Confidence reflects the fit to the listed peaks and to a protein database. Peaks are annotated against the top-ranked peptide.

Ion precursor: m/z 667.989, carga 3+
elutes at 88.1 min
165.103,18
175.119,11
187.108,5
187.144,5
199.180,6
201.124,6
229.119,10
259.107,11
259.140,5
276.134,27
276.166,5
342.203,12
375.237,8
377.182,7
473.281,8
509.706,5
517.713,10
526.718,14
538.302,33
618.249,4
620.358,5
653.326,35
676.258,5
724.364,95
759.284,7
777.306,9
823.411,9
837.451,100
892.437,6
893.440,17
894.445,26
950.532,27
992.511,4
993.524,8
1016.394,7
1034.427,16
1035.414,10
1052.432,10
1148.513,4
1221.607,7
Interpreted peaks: [(837.451, "y7"), (724.364, "y6"), (653.326, "y5"), (538.302, "y4"), (276.134, "b2"), (950.532, "y8"), (1034.427, "b10-H2O"), (175.119, "y1"), (259.107, "b2-NH3"), (1052.432, "b10"), (1035.414, "b10-NH3"), (375.237, "y3"), (377.182, "b3"), (201.124, "internal VT"), (276.166, "y2"), (259.140, "y2-NH3"), (618.249, "b6-NH3")]
Top hit: FQTSNGSDNTLLADYVTR (confidence 0.99)
Explained intensity: 66%; Backbone bonds with an ion: 10 of 17; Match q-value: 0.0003; Protein's organism: Ramazzottius varieornatus

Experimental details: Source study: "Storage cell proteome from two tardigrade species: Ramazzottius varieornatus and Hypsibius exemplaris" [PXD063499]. Organisms in this study: Ramazzottius varieornatus and Hypsibius exemplaris. Recorded for this sample: material: storage cells; treatment: starved 48 h. Proteins were cut into peptides with trypsin. Fragment spectra were generated by HCD and measured on Orbitrap Exploris 480.